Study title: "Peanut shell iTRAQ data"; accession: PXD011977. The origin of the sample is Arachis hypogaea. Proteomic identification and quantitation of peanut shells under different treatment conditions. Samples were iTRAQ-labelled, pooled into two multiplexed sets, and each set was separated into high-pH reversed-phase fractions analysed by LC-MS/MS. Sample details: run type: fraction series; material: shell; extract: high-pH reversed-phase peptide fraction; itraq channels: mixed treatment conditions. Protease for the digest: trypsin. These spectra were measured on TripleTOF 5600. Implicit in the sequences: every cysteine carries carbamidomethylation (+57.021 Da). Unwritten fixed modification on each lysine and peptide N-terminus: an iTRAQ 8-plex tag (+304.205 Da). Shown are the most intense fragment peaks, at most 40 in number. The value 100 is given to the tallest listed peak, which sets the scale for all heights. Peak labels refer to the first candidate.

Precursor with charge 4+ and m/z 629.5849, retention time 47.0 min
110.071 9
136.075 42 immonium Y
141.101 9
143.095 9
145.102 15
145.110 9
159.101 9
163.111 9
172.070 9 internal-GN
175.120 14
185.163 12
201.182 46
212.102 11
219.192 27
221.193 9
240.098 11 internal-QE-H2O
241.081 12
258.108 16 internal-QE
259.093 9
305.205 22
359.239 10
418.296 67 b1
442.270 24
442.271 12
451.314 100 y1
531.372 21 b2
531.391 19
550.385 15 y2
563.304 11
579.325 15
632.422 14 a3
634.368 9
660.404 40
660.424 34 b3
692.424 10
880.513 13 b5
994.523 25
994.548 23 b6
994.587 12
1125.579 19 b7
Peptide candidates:
1. LLEYGNMLVQEQENVK, probability 99%
Mods: only the fixed ones | Chemical formula: C97[13C]14H183N27[15N]2O34S | Calculated monoisotopic mass: 2514.3613 Da | Precursor error: -20.2 ppm | Intensity explained: 48% | Bond coverage: 8 of 15 | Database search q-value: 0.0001 | Measured neutral mass: 2514.310 Da